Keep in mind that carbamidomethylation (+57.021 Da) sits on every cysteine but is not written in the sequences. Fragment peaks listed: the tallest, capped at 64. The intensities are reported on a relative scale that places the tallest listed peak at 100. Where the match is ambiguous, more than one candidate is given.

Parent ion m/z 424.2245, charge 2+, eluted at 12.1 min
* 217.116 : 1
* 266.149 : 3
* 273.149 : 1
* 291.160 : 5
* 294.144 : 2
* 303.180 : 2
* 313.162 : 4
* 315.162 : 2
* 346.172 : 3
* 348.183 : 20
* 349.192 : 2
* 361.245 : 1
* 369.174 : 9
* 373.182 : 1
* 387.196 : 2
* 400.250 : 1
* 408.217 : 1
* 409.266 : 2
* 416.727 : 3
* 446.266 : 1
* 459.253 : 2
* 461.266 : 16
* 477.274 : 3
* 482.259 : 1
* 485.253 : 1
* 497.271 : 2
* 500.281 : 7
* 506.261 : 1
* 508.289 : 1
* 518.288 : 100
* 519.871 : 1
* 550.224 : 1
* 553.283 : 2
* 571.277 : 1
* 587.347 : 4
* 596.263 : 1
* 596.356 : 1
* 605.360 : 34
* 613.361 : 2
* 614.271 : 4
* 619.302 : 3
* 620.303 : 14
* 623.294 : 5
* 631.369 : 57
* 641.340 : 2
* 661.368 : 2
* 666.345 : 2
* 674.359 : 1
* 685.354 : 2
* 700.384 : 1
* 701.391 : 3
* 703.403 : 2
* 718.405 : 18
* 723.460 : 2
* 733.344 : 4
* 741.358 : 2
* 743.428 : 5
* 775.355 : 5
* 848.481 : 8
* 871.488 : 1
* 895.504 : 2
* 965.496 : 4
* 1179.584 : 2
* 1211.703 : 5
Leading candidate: ESLGLGSGK
How sure: 99%
Modified residues: none | Formula: C35H62N10O14 | Precursor mass error: -12.1 ppm | Explained intensity: 59% | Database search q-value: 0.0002 | Source protein: Rho GDP-dissociation inhibitor (PDIGIT_LOCUS1896, A0A9W4U5P2) | Location: 73-81 | Protein's organism: Periconia digitata | Residues whose order the peaks leave open: S7-K9
Marked peaks:
* 217.116 : 1 <n/a>
* 266.149 : 3 <n/a>
* 273.149 : 1 <y3-H2O>
* 291.160 : 5 <y3>
* 294.144 : 2 <n/a>
* 303.180 : 2 <n/a>
* 313.162 : 4 <n/a>
* 315.162 : 2 <internal-GLGS>
* 346.172 : 3 <n/a>
* 348.183 : 20 <y4>
* 349.192 : 2 <n/a>
* 361.245 : 1 <n/a>
* 369.174 : 9 <b4-H2O>
* 373.182 : 1 <n/a>
* 387.196 : 2 <n/a>
* 400.250 : 1 <n/a>
* 408.217 : 1 <n/a>
* 409.266 : 2 <n/a>
* 416.727 : 3 <n/a>
* 446.266 : 1 <n/a>
* 459.253 : 2 <n/a>
* 461.266 : 16 <y5>
* 477.274 : 3 <n/a>
* 482.259 : 1 <b5-H2O>
* 485.253 : 1 <n/a>
* 497.271 : 2 <n/a>
* 500.281 : 7 <y6-H2O>
* 506.261 : 1 <n/a>
* 508.289 : 1 <n/a>
* 518.288 : 100 <y6>
* 519.871 : 1 <n/a>
* 550.224 : 1 <n/a>
* 553.283 : 2 <n/a>
* 571.277 : 1 <n/a>
* 587.347 : 4 <n/a>
* 596.263 : 1 <n/a>
* 596.356 : 1 <n/a>
* 605.360 : 34 <n/a>
* 613.361 : 2 <y7-H2O>
* 614.271 : 4 <n/a>
* 619.302 : 3 <n/a>
* 620.303 : 14 <n/a>
* 623.294 : 5 <n/a>
* 631.369 : 57 <y7>
* 641.340 : 2 <n/a>
* 661.368 : 2 <n/a>
* 666.345 : 2 <n/a>
* 674.359 : 1 <n/a>
* 685.354 : 2 <n/a>
* 700.384 : 1 <y8-H2O>
* 701.391 : 3 <n/a>
* 703.403 : 2 <n/a>
* 718.405 : 18 <y8>
* 723.460 : 2 <n/a>
* 733.344 : 4 <n/a>
* 741.358 : 2 <n/a>
* 743.428 : 5 <n/a>
* 775.355 : 5 <n/a>
* 848.481 : 8 <n/a>
* 871.488 : 1 <n/a>
* 895.504 : 2 <n/a>
* 965.496 : 4 <n/a>
* 1179.584 : 2 <n/a>
* 1211.703 : 5 <n/a>

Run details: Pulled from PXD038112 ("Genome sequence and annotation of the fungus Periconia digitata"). The biological source of the sample is Periconia digitata. Sample conditions: strain: Y3 (CNCM I-4278); material: mycelium. The enzyme used for digestion was trypsin. Acquisition instrument: timsTOF Pro.